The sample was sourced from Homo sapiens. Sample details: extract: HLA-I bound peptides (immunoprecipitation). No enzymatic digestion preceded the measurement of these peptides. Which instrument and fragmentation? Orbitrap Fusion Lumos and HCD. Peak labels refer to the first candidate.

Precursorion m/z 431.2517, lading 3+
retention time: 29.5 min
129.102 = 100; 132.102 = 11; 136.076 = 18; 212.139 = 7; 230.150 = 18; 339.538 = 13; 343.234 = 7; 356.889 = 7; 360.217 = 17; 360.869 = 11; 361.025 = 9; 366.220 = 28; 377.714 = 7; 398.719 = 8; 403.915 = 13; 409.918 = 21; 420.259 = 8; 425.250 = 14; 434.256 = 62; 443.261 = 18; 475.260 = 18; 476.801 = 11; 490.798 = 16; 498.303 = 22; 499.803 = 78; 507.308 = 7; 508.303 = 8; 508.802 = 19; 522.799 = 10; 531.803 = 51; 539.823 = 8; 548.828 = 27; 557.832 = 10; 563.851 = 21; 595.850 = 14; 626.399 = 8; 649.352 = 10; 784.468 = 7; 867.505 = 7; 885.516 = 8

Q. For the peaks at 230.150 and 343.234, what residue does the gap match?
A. Gap 113.084: leucine or isoleucine (L/I), residue mass 113.084.

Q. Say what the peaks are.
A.
- 132.102: y1 +L
- 475.260: y8(2+)
- 531.803: y9(2+) +I
- 595.850: y10(2+) +K
- 230.150: b2 +TK
- 343.234: b3 +I
- 507.308: b9(2+)
- 885.516: y8-CH4SO
- 443.261: y8-CH4SO(2+)
- 499.803: y9-CH4SO(2+)
- 522.799: y9-H2O(2+)
- 563.851: y10-CH4SO(2+)
- 212.139: b2-H2O
- 498.303: b9-H2O(2+)
- 409.918: precursor-CH4SO(3+)
- 425.250: precursor-H2O(3+)

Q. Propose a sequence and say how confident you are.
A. {"TKIIRDKGTM[+15.9949]L": 0.99}

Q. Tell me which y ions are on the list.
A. y1, y8, y9 and y10.

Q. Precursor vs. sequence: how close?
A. +0.2 ppm, based on a calculated m/z of 431.2516.

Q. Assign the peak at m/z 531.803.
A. m/z 531.803 = y9(2+); the last 9 residues (IIRDKGTML), charge 2+.

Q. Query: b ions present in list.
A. b2, b3 and b9.